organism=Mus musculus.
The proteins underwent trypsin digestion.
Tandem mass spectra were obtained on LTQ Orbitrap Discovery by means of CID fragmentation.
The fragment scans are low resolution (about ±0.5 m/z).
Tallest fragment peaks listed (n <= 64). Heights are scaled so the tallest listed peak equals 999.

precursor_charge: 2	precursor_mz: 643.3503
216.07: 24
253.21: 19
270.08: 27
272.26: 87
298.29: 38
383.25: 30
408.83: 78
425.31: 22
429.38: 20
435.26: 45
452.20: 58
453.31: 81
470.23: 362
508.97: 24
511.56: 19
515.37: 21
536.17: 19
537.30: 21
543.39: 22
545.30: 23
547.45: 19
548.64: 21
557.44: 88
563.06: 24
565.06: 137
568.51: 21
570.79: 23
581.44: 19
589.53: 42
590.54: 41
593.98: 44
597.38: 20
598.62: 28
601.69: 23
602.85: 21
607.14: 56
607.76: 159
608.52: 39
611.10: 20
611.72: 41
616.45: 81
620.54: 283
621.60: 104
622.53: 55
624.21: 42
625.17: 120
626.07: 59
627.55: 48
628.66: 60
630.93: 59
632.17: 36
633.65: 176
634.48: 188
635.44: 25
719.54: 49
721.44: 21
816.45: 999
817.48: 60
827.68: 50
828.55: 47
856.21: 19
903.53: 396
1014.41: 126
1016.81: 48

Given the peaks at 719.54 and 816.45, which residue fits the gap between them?
The step is 96.91; proline (P) has residue mass 97.05 and matches it.

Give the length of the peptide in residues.
The peptide has 12 residues.

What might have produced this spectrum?
(cam)-DPISPPGPPVPR
Posterior probability: 0.85
Not ruled out: none found

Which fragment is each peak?
270.08 b2; 272.26 y2; 383.25 b3; 453.31 b4-NH3; 470.23 b4; 557.44 y11^2; 565.06 y5; 634.48 precursor-H2O^2; 719.54 y7; 721.44 b7; 816.45 y8; 817.48 y8 13C; 903.53 y9; 1014.41 b10

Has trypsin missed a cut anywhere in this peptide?
It has none.

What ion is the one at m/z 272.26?
The peak at m/z 272.26 comes from y2, that is, the last 2 residues (PR), charge 1+.